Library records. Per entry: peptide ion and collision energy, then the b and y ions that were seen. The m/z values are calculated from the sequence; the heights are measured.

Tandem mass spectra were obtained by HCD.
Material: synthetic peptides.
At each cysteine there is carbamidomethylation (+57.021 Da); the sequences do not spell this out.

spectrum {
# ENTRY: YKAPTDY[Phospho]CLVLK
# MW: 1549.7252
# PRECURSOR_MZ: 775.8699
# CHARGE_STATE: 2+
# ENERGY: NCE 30
#Peak m/z;I(rel) %;Ion
147.11;17;y1
260.20;30;y2
292.17;64;b2
359.27;6;y3
363.20;68;b3
546.25;4;y8++
594.77;48;y9++
596.74;3;b9++
630.29;33;y10++
632.38;4;y5
676.33;6;b6
694.34;12;y11++
875.41;13;y6
990.44;10;y7
1079.39;7;b8
1091.48;12;y8
1188.54;100;y9
1192.47;11;b9
1259.57;56;y10
1291.54;16;b10
1404.63;8;b11
}

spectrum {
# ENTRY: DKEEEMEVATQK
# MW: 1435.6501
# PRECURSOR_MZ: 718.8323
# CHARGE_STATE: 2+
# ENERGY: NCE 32
#Peak m/z;I(rel) %;Ion
147.11;40;y1
244.13;70;b2
275.17;30;y2
373.17;55;b3
376.22;65;y3
447.26;85;y4
502.21;15;b4
546.32;35;y5
631.26;25;b5
661.32;45;y11++
675.37;45;y6
762.30;5;b6
806.41;60;y7
891.34;25;b7
935.45;60;y8
990.41;30;b8
1061.45;15;b9
1064.49;100;y9
1162.49;5;b10
1193.54;90;y10
}

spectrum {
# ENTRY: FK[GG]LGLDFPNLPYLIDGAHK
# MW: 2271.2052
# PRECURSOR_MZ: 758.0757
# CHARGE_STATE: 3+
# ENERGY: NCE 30
#Peak m/z;I(rel) %;Ion
147.11;8;y1
284.17;4;y2
390.21;8;b2
412.23;13;y4
503.30;9;b3
507.27;44;y9++
516.78;5;b8++
527.26;14;y5
573.80;12;b9++
630.34;7;b10++
640.34;15;y6
669.36;15;y12++
673.40;6;b5
753.43;17;y7
788.43;17;b6
800.41;4;y14++
916.49;20;y8
935.50;38;b7
942.01;4;y17++
1013.54;100;y9
1126.63;6;y10
1146.59;19;b9
1240.67;6;y11
1259.68;15;b10
1337.72;6;y12
}

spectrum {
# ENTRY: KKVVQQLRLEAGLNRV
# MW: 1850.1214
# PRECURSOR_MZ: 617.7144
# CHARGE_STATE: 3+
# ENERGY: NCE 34
#Peak m/z;I(rel) %;Ion
118.09;2;y1
129.10;40;b2++
228.17;1;b4++
257.20;8;b2
356.27;6;b3
455.33;2;b4
514.30;1;y9++
558.34;3;y5
570.85;3;y10++
611.89;2;b10++
629.37;8;y6
634.88;7;y11++
675.91;1;b12++
698.90;34;y12++
748.44;79;y13++
758.42;3;y7
789.48;5;b14++
797.97;100;y14++
862.02;45;y15++
867.53;4;b15++
871.50;3;y8
}

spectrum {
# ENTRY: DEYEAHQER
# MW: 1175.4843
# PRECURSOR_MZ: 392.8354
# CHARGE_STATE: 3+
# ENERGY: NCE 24
#Peak m/z;I(rel) %;Ion
175.12;6;y1
245.08;18;b2
285.14;18;y4++
304.16;6;y2
320.66;34;y5++
385.18;19;y6++
432.22;15;y3
466.71;100;y7++
531.24;15;y8++
569.28;11;y4
640.32;26;y5
769.36;4;y6
}

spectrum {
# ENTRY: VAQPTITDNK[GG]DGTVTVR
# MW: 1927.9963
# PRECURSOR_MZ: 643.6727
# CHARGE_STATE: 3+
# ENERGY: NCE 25
#Peak m/z;I(rel) %;Ion
171.11;9;b2
175.12;2;y1
299.17;14;b3
375.24;4;y3
474.30;2;y4
495.27;3;y8++
552.29;1;y9++
609.81;2;y10++
632.37;6;y6
660.33;9;y11++
716.87;3;y12++
747.40;7;y7
767.40;4;y13++
815.92;100;y14++
879.95;4;y15++
915.47;4;y16++
989.54;1;y8
1103.58;2;y9
1218.61;1;y10
1319.66;3;y11
}

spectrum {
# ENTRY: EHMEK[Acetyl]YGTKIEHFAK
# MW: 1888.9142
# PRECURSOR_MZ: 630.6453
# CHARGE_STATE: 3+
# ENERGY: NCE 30
#Peak m/z;I(rel) %;Ion
147.11;29;y1
218.15;31;y2
267.11;67;b2
365.22;17;y3
398.15;14;b3
436.75;8;y7++
487.28;4;y8++
502.28;12;y4
515.79;8;y9++
527.19;3;b4
597.32;12;y10++
631.32;68;y5
682.37;26;y11++
694.83;5;b11++
697.30;10;b5
744.40;22;y6
746.89;33;y12++
763.36;14;b12++
812.41;100;y13++
836.89;6;b13++
860.36;4;b6
872.50;7;y7
917.38;1;b7
973.55;5;y8
1018.43;1;b8
1030.57;13;y9
1193.63;7;y10
1259.61;3;b10
1363.74;1;y11
}